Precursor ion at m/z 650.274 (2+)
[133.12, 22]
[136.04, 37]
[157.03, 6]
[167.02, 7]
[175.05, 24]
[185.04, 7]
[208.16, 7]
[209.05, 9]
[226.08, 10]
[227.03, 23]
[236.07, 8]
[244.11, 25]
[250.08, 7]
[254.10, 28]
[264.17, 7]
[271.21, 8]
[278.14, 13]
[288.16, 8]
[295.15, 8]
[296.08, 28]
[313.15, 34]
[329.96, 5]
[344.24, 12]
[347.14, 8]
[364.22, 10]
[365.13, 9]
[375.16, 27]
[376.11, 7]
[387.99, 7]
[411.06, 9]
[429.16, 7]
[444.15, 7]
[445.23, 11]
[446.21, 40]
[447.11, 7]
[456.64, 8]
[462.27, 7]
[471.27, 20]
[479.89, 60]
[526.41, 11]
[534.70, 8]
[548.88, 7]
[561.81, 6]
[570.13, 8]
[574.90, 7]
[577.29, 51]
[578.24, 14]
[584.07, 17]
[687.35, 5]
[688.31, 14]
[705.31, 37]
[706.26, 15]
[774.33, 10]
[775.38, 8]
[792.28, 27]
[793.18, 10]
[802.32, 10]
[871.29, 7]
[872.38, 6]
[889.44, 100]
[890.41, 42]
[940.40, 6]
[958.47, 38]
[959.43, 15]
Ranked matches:
- DQS[+79.9663]PSQMASLR (confidence 0.99)
Modified residues: phosphorylation on S3
Elemental formula: C48H83N16O22PS
Calculated mass: 1298.5326 Da
Matched intensity: 66%
Backbone bonds with an ion: 9 of 10
Protein match: Heme oxygenase 1 (Hmox1, P14901)
Position in protein: 227-237
Order not fixed by the main ion series: D1-Q2
Annotated peaks: 157.03 y(1)-H2O | 175.05 y(1) | 226.08 b(2)-H2O | 227.03 b(2)-NH3 | 244.11 b(2) | 271.21 y(2)-NH3 | 288.16 y(2) | 313.15 b(3)-H3PO4 | 344.24 y(6)-H2O++ | 375.16 y(3) | 376.11 y(3) iso1 | 411.06 b(3) | 429.16 y(4)-NH3 | 445.23 y(8)++ | 446.21 y(4) | 447.11 y(4) iso1 | 479.89 y(9)-H3PO4++ | 577.29 y(5) | 578.24 y(5) iso1 | 687.35 y(6)-H2O | 688.31 y(6)-NH3 | 705.31 y(6) | 706.26 y(6) iso1 | 774.33 y(7)-H2O | 792.28 y(7) | 793.18 y(7) iso1 | 871.29 y(8)-H2O | 889.44 y(8) | 890.41 y(8) iso1 | 958.47 y(9)-H3PO4 | 959.43 y(9)-H3PO4 iso1

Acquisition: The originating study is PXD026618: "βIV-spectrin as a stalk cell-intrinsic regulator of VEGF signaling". The sample is from Mus musculus. Sample details: material: endothelial cells; extract: phosphopeptide enrichment, TiO2. Tandem mass spectra were obtained on Orbitrap Fusion Lumos. Fragment masses are of low resolution, good to about 0.5 m/z.